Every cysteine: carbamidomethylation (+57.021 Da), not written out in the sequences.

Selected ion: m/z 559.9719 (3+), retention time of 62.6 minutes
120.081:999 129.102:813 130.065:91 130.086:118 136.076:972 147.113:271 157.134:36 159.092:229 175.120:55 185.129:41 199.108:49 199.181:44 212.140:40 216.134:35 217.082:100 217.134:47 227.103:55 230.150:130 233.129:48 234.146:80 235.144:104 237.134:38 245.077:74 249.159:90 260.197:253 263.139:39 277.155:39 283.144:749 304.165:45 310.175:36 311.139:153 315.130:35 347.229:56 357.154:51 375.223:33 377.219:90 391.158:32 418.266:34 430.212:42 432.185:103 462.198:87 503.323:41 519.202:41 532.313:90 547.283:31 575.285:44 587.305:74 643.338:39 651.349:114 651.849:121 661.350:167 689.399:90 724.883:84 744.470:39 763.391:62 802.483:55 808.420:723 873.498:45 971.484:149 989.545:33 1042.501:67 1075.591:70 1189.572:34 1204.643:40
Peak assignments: 147.11 is y1, 260.20 is y2, 375.22 is y3, 503.32 is y4, 689.40 is y5, 802.48 is y6, 1075.59 is y8, 1204.64 is y9, 651.35 is y10^2+, 724.88 is y11^2+, 230.15 is b2, 377.22 is b3, 129.10 is y1-H2O, 130.09 is y1-NH3, 212.14 is b2-H2O, 643.34 is b10-H2O^2+, 430.21 is internal-WKD, 120.08 is imm(F), 159.09 is imm(W), 651.85 is y10^2+ iso1
Rank 1: TKFPESWLWKDIK - 0.99
Chemical formula: C82H120N18O20
Error: +0.7 ppm
Matched intensity: 42%
Bond coverage: 10 of 12
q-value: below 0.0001
Source protein: Complement C3 (LOC127354389, A0A8C4HN87)
Residues: 748-760
Organism: Dicentrarchus labrax
Neutral mass: 1676.894 Da
Residues the ladder does not order: T1-K2, S6-W7
Probably mixed in: FYFENALSK, 2+, precursor 559.78. Ions: 234.15 is y2, 311.14 is b2, 347.23 is y3, 418.27 is y4, 532.31 is y5, 661.35 is y6, 808.42 is y7, 971.48 is y8

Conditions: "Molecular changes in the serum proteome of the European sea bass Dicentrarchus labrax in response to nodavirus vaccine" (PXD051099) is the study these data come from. The sample was prepared from Dicentrarchus labrax. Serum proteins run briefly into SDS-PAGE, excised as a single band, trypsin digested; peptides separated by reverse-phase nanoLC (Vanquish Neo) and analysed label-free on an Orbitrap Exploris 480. Sample details: material: blood serum. Protease: trypsin. The experiment used Orbitrap Exploris 480 as its mass spectrometer.